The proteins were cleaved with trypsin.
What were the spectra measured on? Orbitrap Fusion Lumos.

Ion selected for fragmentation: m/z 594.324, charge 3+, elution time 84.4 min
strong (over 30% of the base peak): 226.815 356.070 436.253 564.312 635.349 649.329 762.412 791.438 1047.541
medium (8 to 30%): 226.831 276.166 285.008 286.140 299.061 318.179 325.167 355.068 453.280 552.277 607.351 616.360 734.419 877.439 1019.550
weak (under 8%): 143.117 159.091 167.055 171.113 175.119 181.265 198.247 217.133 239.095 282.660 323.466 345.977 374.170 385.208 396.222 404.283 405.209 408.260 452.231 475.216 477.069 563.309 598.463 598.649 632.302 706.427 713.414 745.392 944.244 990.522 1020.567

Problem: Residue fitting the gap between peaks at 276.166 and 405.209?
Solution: Gap: 129.043 | Match: glutamine (Q) with deamidation | Residue mass: 129.043

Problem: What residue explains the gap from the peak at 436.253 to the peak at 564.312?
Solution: Delta = 128.059; match: glutamine (Q) (residue mass 128.059).

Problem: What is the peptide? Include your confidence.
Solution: (tmtpro)-MQAVGLDLPFQ(deam)TR
Confidence: 0.99

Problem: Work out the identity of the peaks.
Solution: 175.12 y1+; 276.17 y2+; 405.21 y3+; 552.28 y4+; 649.33 y5+; 325.17 y5++; 762.41 y6+; 877.44 y7+; 990.52 y8+; 1047.54 y9+; 436.25 b1+; 564.31 b2+; 635.35 b3+; 734.42 b4+; 791.44 b5+; 1019.55 b7+; 632.30 y5-NH3+; 745.39 y6-NH3+; 408.26 a1+; 607.35 a3+; 706.43 a4+; 143.12 internal AV-CO; 171.11 internal AV; 286.14 internal GLD; 374.17 internal PFQ(deam); 385.21 internal VGLD; 475.22 internal PFQ(deam)T

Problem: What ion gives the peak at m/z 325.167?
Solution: The signal at m/z 325.167 is annotated y5++: the last 5 residues (PFQTR), charge 2+.

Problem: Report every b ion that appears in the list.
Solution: b1, b2, b3, b4, b5 and b7.

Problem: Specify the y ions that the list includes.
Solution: y1, y2, y3, y4, y5, y6, y7, y8 and y9.

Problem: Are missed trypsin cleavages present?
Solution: The peptide contains none.